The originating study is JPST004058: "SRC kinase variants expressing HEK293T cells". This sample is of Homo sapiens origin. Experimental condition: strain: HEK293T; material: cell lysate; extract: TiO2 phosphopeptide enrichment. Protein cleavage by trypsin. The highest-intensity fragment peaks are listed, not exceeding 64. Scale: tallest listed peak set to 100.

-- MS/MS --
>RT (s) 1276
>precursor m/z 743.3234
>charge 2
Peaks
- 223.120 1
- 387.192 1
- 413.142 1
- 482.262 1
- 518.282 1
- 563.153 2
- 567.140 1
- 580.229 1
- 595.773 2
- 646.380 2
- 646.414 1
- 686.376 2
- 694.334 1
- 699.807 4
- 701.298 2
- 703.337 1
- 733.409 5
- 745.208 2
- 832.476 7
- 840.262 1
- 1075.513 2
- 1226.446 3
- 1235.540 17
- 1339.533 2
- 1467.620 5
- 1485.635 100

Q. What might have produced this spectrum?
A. SYC[+57.0215]Y[+79.9663]VSKEELK
How sure: 0.99

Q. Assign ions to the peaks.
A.
* 518.282 = y(4)
* 646.380 = y(5)
* 694.334 = prec-98^2+
* 699.807 = y(10)^2+
* 733.409 = y(6)
* 832.476 = y(7)
* 840.262 = b(6)
* 1075.513 = y(8)
* 1226.446 = b(9)
* 1235.540 = y(9)
* 1339.533 = b(10)
* 1485.635 = prec